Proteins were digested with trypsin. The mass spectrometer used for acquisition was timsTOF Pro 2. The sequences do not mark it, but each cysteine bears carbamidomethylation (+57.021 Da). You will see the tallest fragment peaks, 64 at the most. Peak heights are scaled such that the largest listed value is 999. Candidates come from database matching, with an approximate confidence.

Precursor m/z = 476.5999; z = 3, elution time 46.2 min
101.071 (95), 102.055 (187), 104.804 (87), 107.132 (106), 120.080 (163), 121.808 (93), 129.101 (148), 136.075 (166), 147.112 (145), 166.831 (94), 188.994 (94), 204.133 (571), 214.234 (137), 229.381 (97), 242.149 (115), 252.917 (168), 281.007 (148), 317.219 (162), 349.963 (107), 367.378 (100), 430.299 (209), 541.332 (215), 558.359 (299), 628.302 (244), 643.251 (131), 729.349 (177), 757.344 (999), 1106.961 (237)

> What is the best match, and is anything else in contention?
  ERLDNELQIIGK: 99%

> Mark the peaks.
m/z 757.344: b6
m/z 204.133: y2
m/z 558.359: y5
m/z 628.302: b5
m/z 541.332: y5-NH3
m/z 430.299: y4
m/z 102.055: a1
m/z 729.349: a6
m/z 317.219: y3
m/z 129.101: y1-H2O
m/z 147.112: y1
m/z 242.149: internal-LQ
m/z 101.071: Imm-Q

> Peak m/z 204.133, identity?
The peak at m/z 204.133 is the ion y2, which here means the last 2 residues (GK), charge 1+.